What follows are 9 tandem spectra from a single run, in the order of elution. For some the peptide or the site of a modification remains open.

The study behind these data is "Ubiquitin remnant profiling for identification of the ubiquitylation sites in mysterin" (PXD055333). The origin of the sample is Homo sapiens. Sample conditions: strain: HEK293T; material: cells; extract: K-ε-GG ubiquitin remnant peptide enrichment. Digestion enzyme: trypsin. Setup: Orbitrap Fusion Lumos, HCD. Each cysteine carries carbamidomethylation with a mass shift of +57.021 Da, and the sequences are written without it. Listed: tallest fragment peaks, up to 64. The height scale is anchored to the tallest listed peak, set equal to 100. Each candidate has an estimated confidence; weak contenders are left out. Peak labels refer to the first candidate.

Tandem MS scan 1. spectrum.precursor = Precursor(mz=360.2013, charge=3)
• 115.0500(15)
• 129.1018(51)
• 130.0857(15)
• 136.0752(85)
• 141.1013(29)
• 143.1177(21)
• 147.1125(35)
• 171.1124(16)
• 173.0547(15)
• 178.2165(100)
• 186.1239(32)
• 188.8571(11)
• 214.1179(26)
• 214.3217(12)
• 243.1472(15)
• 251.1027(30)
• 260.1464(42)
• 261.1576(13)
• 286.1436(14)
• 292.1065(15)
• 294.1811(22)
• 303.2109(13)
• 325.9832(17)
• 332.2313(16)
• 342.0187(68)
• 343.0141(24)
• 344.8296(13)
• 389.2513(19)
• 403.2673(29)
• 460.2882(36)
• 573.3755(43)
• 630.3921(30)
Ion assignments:
129.10 y1-H2O
130.09 y1-NH3
136.08 imm Y
143.12 a2
147.11 y1
171.11 b2
286.14 b3
389.25 y2
460.29 y3
573.38 y4
630.39 y5
Best match: LGDYGLAK[GG]K (prob. 99%)
Molecular formula: C48H79N13O15
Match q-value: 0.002

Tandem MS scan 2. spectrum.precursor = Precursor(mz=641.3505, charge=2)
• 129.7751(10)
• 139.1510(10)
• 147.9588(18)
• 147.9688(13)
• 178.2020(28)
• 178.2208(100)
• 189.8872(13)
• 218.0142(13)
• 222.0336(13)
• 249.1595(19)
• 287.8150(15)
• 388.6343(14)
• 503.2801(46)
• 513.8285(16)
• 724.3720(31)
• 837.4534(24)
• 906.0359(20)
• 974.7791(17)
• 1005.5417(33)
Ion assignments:
249.16 a2
503.28 y8 2+
724.37 y5
837.45 y6
1005.54 y8
Best match: YLPALGYSK[GG]R (prob. 90%)
Molecular formula: C59H92N16O16
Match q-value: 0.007

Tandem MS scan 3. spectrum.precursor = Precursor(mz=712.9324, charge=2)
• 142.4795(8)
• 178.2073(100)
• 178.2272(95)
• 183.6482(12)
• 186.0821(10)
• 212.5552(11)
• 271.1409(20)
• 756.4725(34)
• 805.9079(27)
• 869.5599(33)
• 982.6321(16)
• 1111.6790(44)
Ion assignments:
756.47 y7
869.56 y8
982.63 y9
1111.68 y10
Best match: AK[GG]ELLGQGLLLR (prob. 90%)
Molecular formula: C63H113N19O18
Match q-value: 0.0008

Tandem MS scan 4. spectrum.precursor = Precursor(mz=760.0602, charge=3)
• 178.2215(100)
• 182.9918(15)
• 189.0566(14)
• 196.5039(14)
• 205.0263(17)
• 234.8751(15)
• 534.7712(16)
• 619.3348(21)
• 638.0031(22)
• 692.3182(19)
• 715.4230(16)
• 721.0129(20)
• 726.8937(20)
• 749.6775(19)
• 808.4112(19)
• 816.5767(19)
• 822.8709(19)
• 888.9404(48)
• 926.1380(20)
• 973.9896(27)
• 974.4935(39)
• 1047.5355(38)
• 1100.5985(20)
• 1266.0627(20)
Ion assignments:
619.33 y11 2+
715.42 y6
888.94 y16 2+
973.99 b19 2+
974.49 b19 2+ M+1
1047.54 y19 2+
1100.60 y10
Best match: ALFGLYMSASHIASNPKASAK[GG] (prob. 45%) or ALFGLYMSASHIASNPK[GG]ASAK (prob. 45%)
Localization is not certain.

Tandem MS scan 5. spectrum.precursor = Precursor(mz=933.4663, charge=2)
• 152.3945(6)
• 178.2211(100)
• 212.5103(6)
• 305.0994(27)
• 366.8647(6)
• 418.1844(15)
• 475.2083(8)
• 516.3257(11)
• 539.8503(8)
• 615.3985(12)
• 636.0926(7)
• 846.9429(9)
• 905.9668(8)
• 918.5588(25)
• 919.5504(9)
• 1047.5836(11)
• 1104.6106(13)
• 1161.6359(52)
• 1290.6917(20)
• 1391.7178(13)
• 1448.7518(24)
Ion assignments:
305.10 b2
418.18 b3
475.21 b4
516.33 y3
615.40 y4
846.94 y15 2+
918.56 y7
1047.58 y8
1104.61 y9
1161.64 y10
1290.69 y11
1391.72 y12
1448.75 y13
Best match: [Acetyl]-MMLGTEGGEGFVVK[GG]VR (prob. 99%)
Molecular formula: C80H132N22O25S2
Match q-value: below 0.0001

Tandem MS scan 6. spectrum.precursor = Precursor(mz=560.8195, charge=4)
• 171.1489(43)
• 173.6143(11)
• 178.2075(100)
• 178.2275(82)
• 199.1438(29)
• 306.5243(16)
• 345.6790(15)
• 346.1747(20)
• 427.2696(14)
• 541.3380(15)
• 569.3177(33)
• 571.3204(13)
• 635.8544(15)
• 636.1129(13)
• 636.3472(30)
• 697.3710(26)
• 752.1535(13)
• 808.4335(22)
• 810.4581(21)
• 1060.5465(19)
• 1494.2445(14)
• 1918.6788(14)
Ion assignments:
171.15 a2
199.14 b2
346.17 internal PFT
427.27 internal AK[GG]L
569.32 y5
635.85 y11 2+
697.37 y6
808.43 y14 2+
810.46 y7
1060.55 y9
Best match: VVAK[GG]LPFTPLSYIQGLSHR (prob. 90%)
Molecular formula: C104H166N28O27
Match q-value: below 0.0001

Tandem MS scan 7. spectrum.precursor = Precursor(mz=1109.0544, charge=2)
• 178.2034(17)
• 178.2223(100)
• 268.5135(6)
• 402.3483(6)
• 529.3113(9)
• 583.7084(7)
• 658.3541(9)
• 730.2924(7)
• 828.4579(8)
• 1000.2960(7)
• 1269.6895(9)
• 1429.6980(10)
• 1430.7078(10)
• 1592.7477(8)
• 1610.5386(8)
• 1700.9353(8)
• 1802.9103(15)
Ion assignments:
529.31 y5
658.35 y6
828.46 y8
1269.69 y12
1429.70 y13
1430.71 y13 M+1
1592.75 y14
1802.91 y16
Best match: GGAQTPLYCALQEGIEPLSGR (prob. 90%)
Molecular formula: C95H153N27O32S
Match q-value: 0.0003

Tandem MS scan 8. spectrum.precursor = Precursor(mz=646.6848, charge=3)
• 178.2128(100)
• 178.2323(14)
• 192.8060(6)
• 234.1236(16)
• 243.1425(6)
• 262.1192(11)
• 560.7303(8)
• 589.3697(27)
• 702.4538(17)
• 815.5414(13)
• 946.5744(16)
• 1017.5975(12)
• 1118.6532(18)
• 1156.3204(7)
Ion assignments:
234.12 a2
262.12 b2
589.37 y4
702.45 y5
815.54 y6
946.57 y7
1017.60 y8
1118.65 y9
Best match: NFTTEQVTAMLLSK[GG]LK (prob. 90%)
Molecular formula: C85H144N22O27S
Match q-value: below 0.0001

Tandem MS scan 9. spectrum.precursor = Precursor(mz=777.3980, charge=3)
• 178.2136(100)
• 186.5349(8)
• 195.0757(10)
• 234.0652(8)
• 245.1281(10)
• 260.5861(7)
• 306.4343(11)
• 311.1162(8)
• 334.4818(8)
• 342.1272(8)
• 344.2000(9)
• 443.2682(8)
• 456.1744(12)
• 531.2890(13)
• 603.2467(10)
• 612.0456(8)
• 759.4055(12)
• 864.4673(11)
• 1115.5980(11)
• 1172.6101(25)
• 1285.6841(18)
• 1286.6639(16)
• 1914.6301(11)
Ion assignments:
195.08 b2-H2O
342.13 b3
344.20 internal PFV
443.27 internal PFVV
456.17 b4
531.29 y4
603.25 b5
759.41 y6
864.47 y14 2+
1115.60 y8
1172.61 y9
1285.68 y10
Best match: DPENFPFVVLGNK[GG]IDLENR (prob. 90%)
Molecular formula: C104H160N28O33
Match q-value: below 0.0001